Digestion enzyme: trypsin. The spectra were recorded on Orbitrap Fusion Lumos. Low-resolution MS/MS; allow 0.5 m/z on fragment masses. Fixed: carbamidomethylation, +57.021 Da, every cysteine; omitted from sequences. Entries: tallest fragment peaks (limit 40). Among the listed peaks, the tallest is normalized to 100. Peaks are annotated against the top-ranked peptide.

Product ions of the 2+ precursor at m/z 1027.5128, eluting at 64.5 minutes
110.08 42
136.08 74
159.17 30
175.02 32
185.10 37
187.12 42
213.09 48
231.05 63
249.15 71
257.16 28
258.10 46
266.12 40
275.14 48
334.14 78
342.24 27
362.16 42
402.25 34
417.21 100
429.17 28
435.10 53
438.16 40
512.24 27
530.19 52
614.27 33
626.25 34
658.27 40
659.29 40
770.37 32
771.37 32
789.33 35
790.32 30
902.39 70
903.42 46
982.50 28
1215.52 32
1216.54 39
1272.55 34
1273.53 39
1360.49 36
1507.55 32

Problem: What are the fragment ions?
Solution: 175.02: y1, 402.25: y3, 626.25: y5, 789.33: y6, 902.39: y7, 1215.52: y10, 1272.55: y11, 187.12: b2, 334.14: b3, 435.10: b4, 257.16: y2-17, 417.21: b4-18, 530.19: b5-18, 159.17: a2, 110.08: immonium H, 136.08: immonium Y, 903.42: y7 M+1

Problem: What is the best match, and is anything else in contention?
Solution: SVM[Oxidation]TLFSGPTDIYSHQVR (high, 90%)

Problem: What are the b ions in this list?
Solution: b2, b3 and b4.

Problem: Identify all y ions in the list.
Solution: y1, y3, y5, y6, y7, y10 and y11.

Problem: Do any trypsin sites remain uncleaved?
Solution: No missed sites.

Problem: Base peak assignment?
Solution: For m/z 417.21, the assignment is b4-18: the first 4 residues (SVMT), charge 1+ after loss of water.